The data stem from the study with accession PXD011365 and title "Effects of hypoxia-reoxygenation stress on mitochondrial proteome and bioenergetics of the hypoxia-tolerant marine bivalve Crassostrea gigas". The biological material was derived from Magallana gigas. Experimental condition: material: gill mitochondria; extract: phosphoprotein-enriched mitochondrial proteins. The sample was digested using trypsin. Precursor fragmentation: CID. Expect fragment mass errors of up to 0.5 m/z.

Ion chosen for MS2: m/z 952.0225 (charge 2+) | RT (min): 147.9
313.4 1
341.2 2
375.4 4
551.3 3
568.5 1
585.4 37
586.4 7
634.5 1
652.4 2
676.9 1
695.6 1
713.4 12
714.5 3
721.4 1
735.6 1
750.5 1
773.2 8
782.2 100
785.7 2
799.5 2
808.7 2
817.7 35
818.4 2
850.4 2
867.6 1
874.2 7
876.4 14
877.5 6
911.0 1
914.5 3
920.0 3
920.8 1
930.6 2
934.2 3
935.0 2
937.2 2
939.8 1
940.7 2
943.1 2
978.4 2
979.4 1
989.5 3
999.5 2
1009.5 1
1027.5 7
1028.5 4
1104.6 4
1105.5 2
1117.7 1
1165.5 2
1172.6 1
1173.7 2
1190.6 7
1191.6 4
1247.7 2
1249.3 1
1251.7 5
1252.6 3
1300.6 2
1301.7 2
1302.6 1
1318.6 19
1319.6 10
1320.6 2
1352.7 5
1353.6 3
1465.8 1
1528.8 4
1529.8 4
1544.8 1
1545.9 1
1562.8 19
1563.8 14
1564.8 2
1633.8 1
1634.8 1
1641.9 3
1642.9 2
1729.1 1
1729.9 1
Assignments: 585.4 = y5, 713.4 = y6, 876.4 = y7, 989.5 = y8, 1104.6 = y9, 1251.7 = y10, 1352.7 = y11, 1562.8 = y13, 782.2 = y13++, 817.7 = y14++, 874.2 = y15++, 341.2 = b4, 551.3 = b6, 914.5 = b9, 1027.5 = b10, 1190.6 = b11, 1318.6 = b12, 1528.8 = b14, 1641.9 = b15, 1300.6 = b12-H2O, 586.4 = y5 isotope, 714.5 = y6 isotope, 877.5 = y7 isotope, 1028.5 = b10 isotope, 1105.5 = y9 isotope, 1191.6 = b11 isotope, 1252.6 = y10 isotope, 1301.7 = b12-H2O isotope, 1319.6 = b12 isotope, 1353.6 = y11 isotope, 1529.8 = b14 isotope, 1563.8 = y13 isotope, 1642.9 = b15 isotope
Interpretation: GVLAPLTM(ox)DIYQPILSR, probability 0.99
Mods: oxidation on M8
Chemical formula: C86H143N21O25S
Calculated monoisotopic mass: 1902.0285 Da
Bonds covered: 12 of 16
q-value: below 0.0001
Neutral mass: 1902.030 Da
Residues whose order the peaks leave open: G1-V2, P5-L6, P13-I14, S16-R17